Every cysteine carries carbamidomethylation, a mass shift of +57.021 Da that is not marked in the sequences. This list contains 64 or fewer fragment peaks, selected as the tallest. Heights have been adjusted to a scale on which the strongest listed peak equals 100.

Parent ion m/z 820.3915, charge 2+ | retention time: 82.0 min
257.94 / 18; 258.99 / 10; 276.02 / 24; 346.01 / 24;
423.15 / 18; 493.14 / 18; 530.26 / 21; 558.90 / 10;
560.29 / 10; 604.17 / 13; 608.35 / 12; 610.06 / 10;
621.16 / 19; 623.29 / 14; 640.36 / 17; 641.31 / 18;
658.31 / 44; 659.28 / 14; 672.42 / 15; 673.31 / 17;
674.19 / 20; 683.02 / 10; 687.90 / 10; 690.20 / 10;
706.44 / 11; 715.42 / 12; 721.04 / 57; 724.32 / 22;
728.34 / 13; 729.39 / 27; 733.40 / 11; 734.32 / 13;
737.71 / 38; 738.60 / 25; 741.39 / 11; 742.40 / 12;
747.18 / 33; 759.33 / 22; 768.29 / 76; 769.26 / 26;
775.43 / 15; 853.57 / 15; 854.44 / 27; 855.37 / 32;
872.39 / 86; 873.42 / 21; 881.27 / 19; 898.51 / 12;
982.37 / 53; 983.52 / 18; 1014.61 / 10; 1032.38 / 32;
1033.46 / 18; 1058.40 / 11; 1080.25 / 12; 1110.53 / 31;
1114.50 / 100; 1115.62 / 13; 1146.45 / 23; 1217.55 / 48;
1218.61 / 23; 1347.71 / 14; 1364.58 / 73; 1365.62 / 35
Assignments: 276.02 is y2 | 423.15 is y3 | 608.35 is y5 | 768.29 is y6 | 881.27 is y7 | 982.37 is y8 | 1110.53 is y9 | 530.26 is b5 | 658.31 is b6 | 759.33 is b7 | 872.39 is b8 | 1032.38 is b9 | 1146.45 is b10 | 1217.55 is b11 | 1364.58 is b12 | 640.36 is b6-H2O | 641.31 is b6-NH3 | 741.39 is b7-H2O | 742.40 is b7-NH3 | 854.44 is b8-H2O | 855.37 is b8-NH3 | 659.28 is b6 isotope | 769.26 is y6 isotope | 873.42 is b8 isotope | 983.52 is y8 isotope | 1033.46 is b9 isotope | 1218.61 is b11 isotope | 1365.62 is b12 isotope
Candidate sequences:
#1 SKNSLQTLCNAFQE (confidence 99%)
Mods: only the fixed ones
Monoisotopic mass: 1638.7672 Da
Mass error: +0.8 ppm
Share of listed intensity explained: 55%
Cleavages seen: 8 of 13
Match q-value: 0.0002
From protein: Sporulation-specific protein 15 (spo15, Q10411)
Location: 575-588
Organism: Schizosaccharomyces pombe
Measured neutral mass: 1638.768 Da
Order not shown by the fragments: S1-L5, Q13-E14

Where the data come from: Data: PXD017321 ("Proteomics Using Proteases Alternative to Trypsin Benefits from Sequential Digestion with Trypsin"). Taxonomy: Schizosaccharomyces pombe OY26. Sample details: strain: oy26; material: whole cell lysate; extract: in-gel digest with GluC. Digestion enzyme: Glu-C. MS/MS on LTQ Orbitrap Elite, fragmentation by CID. Fragment masses are of low resolution, good to about 0.5 m/z.